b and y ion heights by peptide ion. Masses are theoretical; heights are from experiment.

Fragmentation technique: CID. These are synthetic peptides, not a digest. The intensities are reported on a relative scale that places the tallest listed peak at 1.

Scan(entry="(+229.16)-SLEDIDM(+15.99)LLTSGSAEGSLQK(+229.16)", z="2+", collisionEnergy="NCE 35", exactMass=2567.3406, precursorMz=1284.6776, data=[(376.276, 0.050, "y1"), (504.334, 0.100, "y2"), (559.329, 0.150, "b3"), (617.418, 0.100, "y3"), (674.356, 0.700, "b4"), (704.450, 0.050, "y4"), (761.472, 0.400, "y5"), (787.440, 0.200, "b5"), (890.514, 0.200, "y6"), (891.461, 0.050, "y15(2+)"), (902.467, 1.000, "b6"), (961.552, 0.150, "y7"), (1048.584, 0.150, "y8"), (1049.502, 0.200, "b7"), (1105.605, 0.400, "y9"), (1162.586, 0.300, "b8"), (1192.637, 0.500, "y10"), (1293.685, 0.300, "y11"), (1376.718, 0.100, "b10"), (1406.769, 0.300, "y12"), (1519.853, 0.100, "y13"), (1520.771, 0.100, "b12"), (1666.888, 0.200, "y14"), (1781.915, 0.050, "y15"), (1807.883, 0.100, "b15"), (1894.999, 0.100, "y16")])

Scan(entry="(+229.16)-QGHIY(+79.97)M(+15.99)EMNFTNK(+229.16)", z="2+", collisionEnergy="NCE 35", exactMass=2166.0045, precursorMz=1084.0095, data=[(358.229, 0.420, "b1"), (376.276, 0.530, "y1"), (415.250, 0.330, "b2"), (490.319, 0.540, "y2"), (528.233, 0.040, "b6(2+)"), (552.309, 0.770, "b3"), (591.366, 0.530, "y3"), (592.754, 0.140, "b7(2+)"), (630.302, 0.010, "y8(2+)"), (658.274, 0.030, "b8(2+)"), (665.393, 0.750, "b4"), (715.296, 0.050, "b9(2+)"), (738.435, 0.530, "y4"), (808.359, 0.030, "y10(2+)"), (839.354, 0.050, "b11(2+)"), (852.478, 0.650, "y5"), (876.888, 0.080, "y11(2+)"), (896.375, 0.490, "b12(2+)"), (905.399, 0.400, "y12(2+)"), (908.423, 0.420, "b5"), (983.518, 1.000, "y6"), (1055.458, 0.410, "b6"), (1112.561, 0.230, "y7"), (1184.501, 0.390, "b7"), (1259.596, 0.240, "y8"), (1315.541, 0.290, "b8"), (1429.584, 0.250, "b9"), (1502.626, 0.370, "y9"), (1576.653, 0.220, "b10"), (1615.710, 0.250, "y10"), (1677.700, 0.020, "b11"), (1752.769, 0.120, "y11"), (1791.743, 0.230, "b12"), (1809.790, 0.280, "y12")])

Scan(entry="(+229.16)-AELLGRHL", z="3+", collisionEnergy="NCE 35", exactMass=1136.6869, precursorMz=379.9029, data=[(132.102, 0.040, "y1"), (241.645, 0.070, "y4(2+)"), (269.161, 0.020, "y2"), (298.187, 0.310, "y5(2+)"), (301.207, 0.030, "b1"), (354.729, 0.240, "y6(2+)"), (425.262, 0.030, "y3"), (430.250, 0.420, "b2"), (435.274, 0.150, "b6(2+)"), (482.283, 1.000, "y4"), (503.803, 0.620, "b7(2+)"), (543.334, 0.840, "b3"), (595.367, 0.200, "y5"), (656.418, 0.030, "b4")])

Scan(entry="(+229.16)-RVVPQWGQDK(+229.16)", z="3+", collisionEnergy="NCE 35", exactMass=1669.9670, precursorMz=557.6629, data=[(193.639, 0.030, "b1(2+)"), (243.174, 0.040, "b2(2+)"), (292.708, 0.090, "b3(2+)"), (310.184, 0.030, "y3(2+)"), (338.695, 0.020, "y4(2+)"), (341.234, 0.080, "b4(2+)"), (376.276, 0.740, "y1"), (386.271, 0.060, "b1"), (405.263, 0.640, "b5(2+)"), (431.735, 0.050, "y5(2+)"), (485.340, 0.130, "b2"), (491.303, 0.470, "y2"), (498.303, 0.540, "b6(2+)"), (526.814, 0.610, "b7(2+)"), (544.290, 0.300, "y7(2+)"), (584.408, 0.330, "b3"), (590.843, 0.380, "b8(2+)"), (593.825, 0.040, "y8(2+)"), (619.361, 0.240, "y3"), (648.357, 1.000, "b9(2+)"), (676.383, 0.710, "y4"), (681.461, 0.020, "b4"), (809.519, 0.330, "b5"), (862.462, 0.300, "y5"), (990.521, 0.010, "y6"), (995.599, 0.060, "b6"), (1052.620, 0.030, "b7"), (1087.573, 0.040, "y7"), (1295.706, 0.010, "b9")])

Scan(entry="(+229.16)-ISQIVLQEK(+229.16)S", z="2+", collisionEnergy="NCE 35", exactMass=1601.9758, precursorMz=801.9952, data=[(343.254, 0.150, "b1"), (430.286, 0.080, "b2"), (463.308, 0.230, "y2"), (558.345, 0.310, "b3"), (592.350, 0.190, "y3"), (671.429, 0.400, "b4"), (720.409, 0.270, "y4"), (749.474, 1.000, "b9(2+)"), (770.497, 0.430, "b5"), (833.493, 0.380, "y5"), (883.581, 0.260, "b6"), (932.561, 0.420, "y6"), (1011.640, 0.150, "b7"), (1045.646, 0.180, "y7"), (1140.683, 0.220, "b8"), (1173.704, 0.080, "y8"), (1260.736, 0.410, "y9")])

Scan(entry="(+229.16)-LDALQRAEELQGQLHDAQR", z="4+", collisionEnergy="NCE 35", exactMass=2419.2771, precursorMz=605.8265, data=[(175.119, 0.020, "y1"), (303.178, 0.020, "y2"), (313.654, 0.190, "y5(2+)"), (343.254, 0.030, "b1"), (370.196, 0.080, "y6(2+)"), (374.215, 0.300, "y3"), (434.225, 0.010, "y7(2+)"), (458.281, 0.350, "b2"), (462.736, 0.090, "y8(2+)"), (463.785, 0.060, "b6(2+)"), (489.242, 0.440, "y4"), (499.303, 0.040, "b7(2+)"), (526.765, 0.010, "y9(2+)"), (529.318, 0.100, "b3"), (550.948, 0.030, "y14(3+)"), (563.825, 0.190, "b8(2+)"), (583.307, 0.090, "y10(2+)"), (593.635, 0.040, "y15(3+)"), (626.300, 0.600, "y5"), (628.346, 0.810, "b9(2+)"), (631.329, 0.010, "y16(3+)"), (642.402, 0.060, "b4"), (644.688, 0.150, "b15(3+)"), (647.829, 0.020, "y11(2+)"), (655.008, 0.650, "y17(3+)"), (683.031, 0.440, "b16(3+)"), (684.888, 0.690, "b10(2+)"), (693.351, 0.140, "y18(3+)"), (706.710, 0.120, "b17(3+)"), (712.350, 0.080, "y12(2+)"), (739.385, 0.290, "y6"), (747.868, 0.070, "y13(2+)"), (748.917, 0.700, "b11(2+)"), (770.461, 0.030, "b5"), (777.428, 0.330, "b12(2+)"), (841.457, 1.000, "b13(2+)"), (867.443, 0.030, "y7"), (889.948, 0.080, "y15(2+)"), (897.999, 0.380, "b14(2+)"), (924.465, 0.130, "y8"), (926.562, 0.020, "b6"), (1039.522, 0.020, "y18(2+)"), (1052.523, 0.010, "y9")])